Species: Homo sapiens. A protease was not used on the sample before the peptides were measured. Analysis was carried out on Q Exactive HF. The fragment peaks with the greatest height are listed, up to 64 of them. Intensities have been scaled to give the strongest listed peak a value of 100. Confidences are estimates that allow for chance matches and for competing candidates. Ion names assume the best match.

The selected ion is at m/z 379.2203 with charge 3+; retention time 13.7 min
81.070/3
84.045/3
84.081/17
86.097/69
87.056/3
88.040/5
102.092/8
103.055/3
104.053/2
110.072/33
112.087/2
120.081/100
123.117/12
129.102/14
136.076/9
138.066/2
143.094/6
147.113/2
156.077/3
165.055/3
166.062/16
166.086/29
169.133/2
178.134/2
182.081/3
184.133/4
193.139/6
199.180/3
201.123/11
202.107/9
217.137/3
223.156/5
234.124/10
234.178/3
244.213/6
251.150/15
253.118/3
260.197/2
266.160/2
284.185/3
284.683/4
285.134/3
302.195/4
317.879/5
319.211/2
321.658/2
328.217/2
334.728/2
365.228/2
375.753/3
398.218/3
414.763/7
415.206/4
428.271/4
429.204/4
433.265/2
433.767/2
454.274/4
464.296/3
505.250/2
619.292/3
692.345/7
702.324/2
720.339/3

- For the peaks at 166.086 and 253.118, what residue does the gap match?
  Subtraction gives 87.032, which matches the residue mass of serine (S) (87.032).

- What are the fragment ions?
  m/z 84.045: imm. E-H2O
m/z 84.081: imm. K-NH3
m/z 86.097: imm. L/I
m/z 88.040: imm. D
m/z 112.087: imm. R-NH3
m/z 120.081: imm. F
m/z 129.102: b2++
m/z 166.086: y1+
m/z 201.123: int. LS
m/z 253.118: y2+
m/z 319.211: b5-H2O++
m/z 328.217: b5++
m/z 433.265: b7-H2O++
m/z 433.767: b7-NH3++

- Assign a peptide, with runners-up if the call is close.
  KKLERDLSF (85%)

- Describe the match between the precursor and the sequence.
  Referenced to the computed m/z of 379.2205, the error is -0.6 ppm.